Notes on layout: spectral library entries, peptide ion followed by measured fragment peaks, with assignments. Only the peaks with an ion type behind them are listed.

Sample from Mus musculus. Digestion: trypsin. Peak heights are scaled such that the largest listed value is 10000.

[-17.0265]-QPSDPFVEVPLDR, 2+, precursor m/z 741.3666
101.0715: 462 [imm(Q)]
102.0554: 520 [imm(E)]
120.0808: 3281 [imm(F)]
169.1337: 1099 [int VP-CO]
175.1189: 3926 [y1+]
181.0971: 702 [a2+]
197.1281: 872 [int VP]
203.0654: 1099 [int SD]
209.0917: 1587 [b2+]
217.1334: 5757 [int PF-CO]
245.1282: 2039 [int PF]
344.1959: 997 [int PFV]
393.1372: 776 [b4-H2O+]
411.1502: 6450 [b4+]
473.2366: 1055 [int PFVE]
483.2561: 1063 [y4-NH3+]
500.2823: 10000 [y4+]
508.2032: 4526 [b5+]
536.2953: 1262 [y9++]
599.3504: 4602 [y5+]
627.2751: 3716 [a6+]
655.2685: 2563 [b6+]
710.3826: 923 [y6-H2O+]
728.3929: 8770 [y6+]
754.3366: 818 [b7+]
827.4605: 6533 [y7+]
1071.5833: 3259 [y9+]
Est. probability: 0.99

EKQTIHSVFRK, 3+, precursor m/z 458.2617
101.0713: 2314 [imm(Q)]
102.0553: 1124 [a1+]
110.0715: 5303 [imm(H)]
120.0808: 514 [imm(F)]
129.1022: 10000 [y1-H2O+]
130.0860: 874 [y1-NH3+]
147.1127: 1791 [y1+]
240.1340: 2416 [b2-H2O+]
258.1440: 682 [b2+]
360.1944: 837 [b6-H2O++]
368.1922: 629 [b3-H2O+]
378.2173: 1180 [y6-H2O++]
387.2243: 2252 [y6++]
450.2803: 848 [y3+]
452.2611: 2465 [precursor-H2O+++]
469.2375: 684 [b4-H2O+]
494.2874: 1077 [y8++]
549.3219: 1245 [y9-H2O++]
549.8087: 2347 [y9-NH3++]
558.3204: 981 [y9++]
636.3826: 4609 [y5+]
773.4444: 1472 [y6+]
Est. probability: 0.99

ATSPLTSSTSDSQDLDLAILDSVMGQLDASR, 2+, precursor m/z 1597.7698
175.1189: 2366 [y1+]
183.1492: 1271 [int PL-CO]
185.0921: 568 [int SP]
211.1436: 1011 [int PL]
242.1123: 687 [b3-H2O+]
262.1504: 2057 [y2+]
294.1805: 2291 [int PLT-H2O]
298.1771: 598 [int SPL]
312.1914: 2278 [int PLT]
333.1875: 6084 [y3+]
357.1760: 522 [b4+]
399.2235: 1604 [int TSPL]
442.2672: 653 [a5+]
448.2141: 4067 [y4+]
452.2487: 556 [b5-H2O+]
470.2629: 818 [b5+]
486.2547: 434 [int PLTSS]
553.2983: 1315 [b6-H2O+]
561.2982: 4011 [y5+]
571.3062: 935 [b6+]
640.3298: 1224 [b7-H2O+]
658.3433: 712 [b7+]
689.3561: 1613 [y6+]
727.3587: 677 [b8-H2O+]
746.3776: 8306 [y7+]
828.4040: 651 [b9-H2O+]
877.4176: 8755 [y8+]
976.4856: 2147 [y9+]
1063.5175: 7417 [y10+]
1178.5458: 6372 [y11+]
1291.6292: 10000 [y12+]
1404.7130: 5156 [y13+]
1459.7029: 448 [y28-NH3++]
1475.7509: 4434 [y14+]
1588.8372: 2532 [y15+]
1703.8625: 1920 [y16+]
1816.9445: 953 [y17+]
1931.9792: 844 [y18+]
2147.0508: 620 [y20+]
Est. probability: 0.99